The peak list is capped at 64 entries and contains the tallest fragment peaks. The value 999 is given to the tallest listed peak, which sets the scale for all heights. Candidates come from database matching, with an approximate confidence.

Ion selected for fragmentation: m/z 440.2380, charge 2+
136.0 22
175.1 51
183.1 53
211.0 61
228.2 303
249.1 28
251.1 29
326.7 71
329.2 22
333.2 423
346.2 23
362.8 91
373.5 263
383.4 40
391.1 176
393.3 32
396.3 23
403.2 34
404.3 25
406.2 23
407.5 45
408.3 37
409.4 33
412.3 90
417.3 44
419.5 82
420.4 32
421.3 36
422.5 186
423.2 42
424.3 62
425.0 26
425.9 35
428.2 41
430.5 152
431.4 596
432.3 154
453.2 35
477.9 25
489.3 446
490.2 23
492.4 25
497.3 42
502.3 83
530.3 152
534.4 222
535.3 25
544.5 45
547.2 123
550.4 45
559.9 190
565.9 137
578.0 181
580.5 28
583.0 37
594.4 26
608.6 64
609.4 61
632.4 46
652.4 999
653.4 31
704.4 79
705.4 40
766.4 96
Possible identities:
#1 LNYGVGTR (99%)
Modified residues: none
Formula: C38H62N12O12
Monoisotopic mass: 878.4610 Da
Error: +0.5 ppm
Backbone bonds with an ion: 6 of 7
Precursor neutral mass: 878.461 Da
Order not fixed by the main ion series: G6-T7
Explained peaks:
| m/z | ion |
|---|---|
| 175.1 | y1 |
| 333.2 | y3 |
| 432.3 | y4 |
| 489.3 | y5 |
| 652.4 | y6 |
| 766.4 | y7 |
| 228.2 | b2 |
| 391.1 | b3 |
| 547.2 | b5 |
| 705.4 | b7 |
| 211.0 | b2-NH3 |
| 530.3 | b5-NH3 |
| 431.4 | precursor-H2O++ |
| 136.0 | imm(Y) |
| 490.2 | y5 iso1 |
| 653.4 | y6 iso1 |

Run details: Sample details: run type: fraction series; organism: Methanosaeta and Candidatus Velamenicoccus archaeovorus (enrichment culture); material: cells; medium: methanogenic medium with limonene as carbon source; extract: 10 000 S pellet (10kS cells); fraction: gel slice 02. The enzyme used for digestion was trypsin. For these measurements the instrument was LTQ Orbitrap Velos and fragmentation was done by CID. MS2 resolution: low (0.5 m/z tolerance).